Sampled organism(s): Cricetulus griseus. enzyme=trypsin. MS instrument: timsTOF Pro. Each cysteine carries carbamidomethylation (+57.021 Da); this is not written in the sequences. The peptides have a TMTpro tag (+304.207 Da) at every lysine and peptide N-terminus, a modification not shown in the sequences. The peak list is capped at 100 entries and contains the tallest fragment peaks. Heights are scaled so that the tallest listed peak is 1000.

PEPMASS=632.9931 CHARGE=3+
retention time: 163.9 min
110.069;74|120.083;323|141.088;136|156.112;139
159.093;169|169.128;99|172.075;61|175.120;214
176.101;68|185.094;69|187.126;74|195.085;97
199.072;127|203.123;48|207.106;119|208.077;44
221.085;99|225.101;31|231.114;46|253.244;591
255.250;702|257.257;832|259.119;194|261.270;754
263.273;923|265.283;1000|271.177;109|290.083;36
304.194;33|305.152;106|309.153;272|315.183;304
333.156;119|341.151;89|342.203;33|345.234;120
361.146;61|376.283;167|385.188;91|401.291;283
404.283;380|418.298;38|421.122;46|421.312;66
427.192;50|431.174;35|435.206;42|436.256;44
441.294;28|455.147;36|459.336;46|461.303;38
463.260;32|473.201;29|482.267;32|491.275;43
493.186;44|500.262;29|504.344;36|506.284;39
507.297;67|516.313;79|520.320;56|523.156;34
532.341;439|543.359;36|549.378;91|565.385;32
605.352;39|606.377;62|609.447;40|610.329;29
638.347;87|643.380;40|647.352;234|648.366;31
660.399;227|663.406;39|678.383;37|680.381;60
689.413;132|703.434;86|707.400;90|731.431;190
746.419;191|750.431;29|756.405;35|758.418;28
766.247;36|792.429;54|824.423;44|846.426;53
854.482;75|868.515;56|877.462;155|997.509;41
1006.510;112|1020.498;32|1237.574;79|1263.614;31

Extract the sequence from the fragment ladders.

For precursor m/z 632.9931 and charge 3+: neutral mass 1895.957 Da.

From the C-terminus, the y series, with water plus one proton (19.018) as its origin:
y1 175.120: +156.102 = R
y3 401.291: +226.171 = a mass that would fit L/I + L/I
y4 516.313: +115.022 = D
y5 647.352: +131.039 = M
y6 746.419: +99.067 = V
y7 877.462: +131.043 = M
y8 1006.510: +129.048 = E
y10 1237.574: +231.064 = possibly A + C(+57.02)
MH+ exceeds the last y ion by 659.39, corresponding to a gap, left open

The b-ion series, read from the N-terminus, with a start of 1.007 (one proton):
b1 404.283: +403.276 = V with the terminal +304.21
b2 532.341: +128.058 = Q
b3 660.399: +128.058 = Q
b4 731.431: +71.032 = A
b6 1020.498: +289.067 = possibly C(+57.02) + E

Given the precursor mass, the b ion at 731.431 and the y ion at 1006.510 break bonds that are 160.03 apart: C(+57.02)

Partial sequence: VQQACEMVMD[226.171]R.

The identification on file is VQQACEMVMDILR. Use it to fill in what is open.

226.171: IL, 226.168 by calculation
The peptide's calculated mass is 1895.959 Da.

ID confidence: 99%
Peak identities:
- 532.34: b2
- 404.28: b1
- 401.29: y3
- 647.35: y5
- 660.40: b3
- 175.12: y1
- 746.42: y6
- 731.43: b4
- 376.28: a1
- 877.46: y7
- 1006.51: y8
- 271.18: y2-NH3
- 1237.57: y10
- 516.31: y4
- 421.12: int(CEM)
- 643.38: b3-NH3
- 504.34: a2
- 342.20: int(DIL)
- 1020.50: b6